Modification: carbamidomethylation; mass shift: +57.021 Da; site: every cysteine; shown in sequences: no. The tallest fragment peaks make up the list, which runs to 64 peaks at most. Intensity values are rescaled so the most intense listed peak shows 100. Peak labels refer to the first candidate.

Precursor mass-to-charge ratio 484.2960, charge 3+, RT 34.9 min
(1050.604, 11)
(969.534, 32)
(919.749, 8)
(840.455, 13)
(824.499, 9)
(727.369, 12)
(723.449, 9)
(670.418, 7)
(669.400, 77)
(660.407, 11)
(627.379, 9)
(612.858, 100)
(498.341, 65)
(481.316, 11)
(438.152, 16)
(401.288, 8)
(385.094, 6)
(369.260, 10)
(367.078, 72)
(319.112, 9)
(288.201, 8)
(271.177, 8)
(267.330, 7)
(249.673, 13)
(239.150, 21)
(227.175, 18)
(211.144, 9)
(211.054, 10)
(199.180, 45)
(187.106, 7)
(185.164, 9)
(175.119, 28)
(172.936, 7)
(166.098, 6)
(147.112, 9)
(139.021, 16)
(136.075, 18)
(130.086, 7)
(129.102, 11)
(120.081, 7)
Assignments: 175.119 y1 +R; 288.201 y2 +I; 401.288 y3 +L; 498.341 y4 +P; 249.673 y4(2+); 627.379 y5 +E; 969.534 y9; 612.858 y11(2+) +VR; 669.400 y12(2+) +L; 227.175 b2 +IL; 723.449 b7; 824.499 b8 +T; 1050.604 b10 +EP; 271.177 y2-NH3; 481.316 y4-NH3; 199.180 a2; 211.144 internal-PL; 369.260 internal-LVR
Putative peptide: ILVRPSGTEPLIR
Confidence: very high, 99%
Also possible: none found
Mods: none
Chemical formula: C65H115N19O18
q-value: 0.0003

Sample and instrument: The peptides result from digestion with trypsin. The instrument was Q Exactive HF, and the fragmentation method was HCD.